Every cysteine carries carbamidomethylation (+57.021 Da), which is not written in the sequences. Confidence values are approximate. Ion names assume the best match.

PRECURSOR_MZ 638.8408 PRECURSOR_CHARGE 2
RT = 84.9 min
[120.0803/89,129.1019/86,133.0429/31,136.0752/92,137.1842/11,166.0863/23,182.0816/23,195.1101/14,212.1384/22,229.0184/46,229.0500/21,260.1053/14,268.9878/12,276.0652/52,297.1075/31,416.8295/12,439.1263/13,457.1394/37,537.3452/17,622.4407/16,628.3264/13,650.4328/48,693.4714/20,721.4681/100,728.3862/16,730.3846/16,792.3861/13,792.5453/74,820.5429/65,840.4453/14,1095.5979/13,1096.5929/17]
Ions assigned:
m/z 182.0816: y1
m/z 297.1075: y2
m/z 457.1394: y3
m/z 537.3452: b5
m/z 650.4328: b6
m/z 721.4681: b7
m/z 820.5429: b8
m/z 1095.5979: b10
m/z 439.1263: y3-H2O
m/z 622.4407: a6
m/z 693.4714: a7
m/z 792.5453: a8
m/z 260.1053: internal VC
m/z 276.0652: internal CD
m/z 133.0429: imm. C(cam)
m/z 136.0752: imm. Y
m/z 1096.5929: b10 isotope
Best hit: GRLPLLAVCDY
Assignment confidence: 0.99
Close rivals: none close
Modifications: only the fixed ones
Theoretical neutral mass: 1275.6645 Da
Precursor error: +2.0 ppm
Matched intensity: 62%
Bonds covered: 6 of 10
Observed mass: 1275.667 Da
Residues the ladder does not order: G1-L5

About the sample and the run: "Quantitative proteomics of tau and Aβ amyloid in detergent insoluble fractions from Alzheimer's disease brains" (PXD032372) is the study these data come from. Sample: Homo sapiens. Sample conditions: material: frontal cortex; clinical group: Alzheimer's disease. The proteins had been digested by Lys-N. Acquisition: HCD on Orbitrap Eclipse.